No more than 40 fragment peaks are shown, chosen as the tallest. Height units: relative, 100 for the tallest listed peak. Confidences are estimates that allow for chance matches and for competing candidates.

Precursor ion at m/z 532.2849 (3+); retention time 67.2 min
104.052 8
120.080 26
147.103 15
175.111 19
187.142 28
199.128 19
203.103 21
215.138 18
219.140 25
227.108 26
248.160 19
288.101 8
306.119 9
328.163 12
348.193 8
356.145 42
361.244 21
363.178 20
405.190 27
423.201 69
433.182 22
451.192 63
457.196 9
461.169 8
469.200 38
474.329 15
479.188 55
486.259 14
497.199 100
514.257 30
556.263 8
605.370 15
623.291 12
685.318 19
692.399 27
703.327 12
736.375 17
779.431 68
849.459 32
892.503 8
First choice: VFTPEEISSMILTK, probability 0.99
Molecular formula: C72H119N15O23S
Calculated monoisotopic mass: 1593.8324 Da
Bonds covered: 8 of 13
Measured neutral mass: 1593.833 Da
Fragment assignments: M immonium = 104.052, F immonium = 120.080, y2 = 248.160, b3 = 348.193, internal-PEE = 356.145, y3 = 361.244, internal-TPEE = 457.196, y4 = 474.329, internal-PEEIS = 556.263, y5 = 605.370, b6-H2O = 685.318, y6 = 692.399, b6 = 703.327, y7 = 779.431, y8 = 892.503

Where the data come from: The proteins had been digested by trypsin.